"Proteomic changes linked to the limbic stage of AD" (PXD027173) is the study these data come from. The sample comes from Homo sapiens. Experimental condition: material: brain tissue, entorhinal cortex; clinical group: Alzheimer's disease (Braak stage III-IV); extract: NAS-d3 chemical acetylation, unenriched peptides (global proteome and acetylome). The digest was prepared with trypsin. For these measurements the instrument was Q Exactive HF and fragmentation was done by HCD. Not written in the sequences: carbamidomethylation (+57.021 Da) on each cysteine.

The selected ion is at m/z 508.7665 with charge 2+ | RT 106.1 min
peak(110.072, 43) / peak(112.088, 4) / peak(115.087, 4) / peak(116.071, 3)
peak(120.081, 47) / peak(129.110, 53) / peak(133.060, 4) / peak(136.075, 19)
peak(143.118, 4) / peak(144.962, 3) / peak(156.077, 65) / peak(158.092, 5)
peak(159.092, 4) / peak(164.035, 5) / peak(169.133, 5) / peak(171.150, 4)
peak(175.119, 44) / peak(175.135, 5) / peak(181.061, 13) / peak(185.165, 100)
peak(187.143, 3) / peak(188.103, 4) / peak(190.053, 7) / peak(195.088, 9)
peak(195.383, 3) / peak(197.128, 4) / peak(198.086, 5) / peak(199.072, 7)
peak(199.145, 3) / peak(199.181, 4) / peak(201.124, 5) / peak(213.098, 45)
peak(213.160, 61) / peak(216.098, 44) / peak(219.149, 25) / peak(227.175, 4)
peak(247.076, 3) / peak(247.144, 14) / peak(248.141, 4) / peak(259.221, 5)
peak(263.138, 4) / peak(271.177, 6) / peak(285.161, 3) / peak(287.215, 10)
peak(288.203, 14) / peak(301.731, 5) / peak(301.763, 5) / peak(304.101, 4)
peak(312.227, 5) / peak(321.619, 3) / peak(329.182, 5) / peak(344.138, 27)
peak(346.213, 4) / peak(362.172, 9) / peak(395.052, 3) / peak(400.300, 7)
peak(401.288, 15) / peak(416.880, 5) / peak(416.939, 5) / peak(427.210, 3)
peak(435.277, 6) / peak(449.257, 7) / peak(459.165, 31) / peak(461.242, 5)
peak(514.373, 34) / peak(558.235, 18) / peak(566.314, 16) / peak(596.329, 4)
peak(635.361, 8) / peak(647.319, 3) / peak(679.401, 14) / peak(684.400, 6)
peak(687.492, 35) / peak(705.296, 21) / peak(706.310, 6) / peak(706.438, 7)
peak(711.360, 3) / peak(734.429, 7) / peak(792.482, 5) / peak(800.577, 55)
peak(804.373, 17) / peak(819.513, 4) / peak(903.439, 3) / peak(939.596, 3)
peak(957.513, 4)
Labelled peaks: 110.072 imm(H), 120.081 imm(F), 156.077 y1+, 171.150 internal-VV-CO, 185.165 a2+, 195.088 y2-H2O+, 199.145 internal-VV, 213.098 y2+, 213.160 b2+, 219.149 internal-VF-CO, 247.076 internal-DM, 247.144 internal-VF, 312.227 b3+, 344.138 y3+, 346.213 internal-VVF, 362.172 internal-FVD, 459.165 y4+, 461.242 internal-VFVD, 558.235 y5+, 705.296 y6+, 804.373 y7+, 903.439 y8+
Candidates:
- IVVFVDMGH (very strong, 99%)
Error: +2.3 ppm
Share of listed intensity explained: 48%
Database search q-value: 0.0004
Taxon: Homo sapiens
Order not fixed by the main ion series: none